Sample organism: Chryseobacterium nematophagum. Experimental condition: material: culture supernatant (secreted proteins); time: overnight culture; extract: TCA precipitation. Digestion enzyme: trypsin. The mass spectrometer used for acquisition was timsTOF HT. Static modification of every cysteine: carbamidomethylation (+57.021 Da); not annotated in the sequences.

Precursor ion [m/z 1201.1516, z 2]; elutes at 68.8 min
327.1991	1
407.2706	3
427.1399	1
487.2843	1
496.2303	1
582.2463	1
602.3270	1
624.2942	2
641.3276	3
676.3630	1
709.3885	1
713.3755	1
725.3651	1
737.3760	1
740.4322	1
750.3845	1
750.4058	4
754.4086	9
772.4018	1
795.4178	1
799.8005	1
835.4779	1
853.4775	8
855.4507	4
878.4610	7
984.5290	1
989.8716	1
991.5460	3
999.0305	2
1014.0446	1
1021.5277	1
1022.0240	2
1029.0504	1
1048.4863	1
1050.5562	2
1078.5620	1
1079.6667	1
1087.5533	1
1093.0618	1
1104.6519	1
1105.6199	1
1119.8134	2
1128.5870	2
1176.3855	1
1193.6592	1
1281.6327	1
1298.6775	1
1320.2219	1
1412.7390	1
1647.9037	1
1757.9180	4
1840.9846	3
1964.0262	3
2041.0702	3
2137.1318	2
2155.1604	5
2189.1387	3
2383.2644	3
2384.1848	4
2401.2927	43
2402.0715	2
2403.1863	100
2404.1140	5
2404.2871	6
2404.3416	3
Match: IVNEGQIVESDILIQDDIIFK
Conf.: very strong, 99%
Modified residues: none | Chemical formula: C108H177N25O36 | Calculated mass: 2400.2788 Da | Precursor error: +4.1 ppm | Backbone bonds with an ion: 10 of 20 | Precursor neutral mass: 2400.289 Da | Residues the ladder does not order: I1-V2, E4-Q6, E9-I12, D16-I18, I19-K21
What each peak is: 407.27 -> y3, 750.41 -> y6, 878.46 -> y7, 991.55 -> y8, 1104.65 -> y9, 1647.90 -> y14, 2189.14 -> y19, 327.20 -> b3, 641.33 -> b6, 754.41 -> b7, 853.48 -> b8, 1029.05 -> y18-H2O^2+, 496.23 -> b5-NH3, 624.29 -> b6-NH3, 737.38 -> b7-NH3, 835.48 -> b8-H2O, 2401.29 -> parent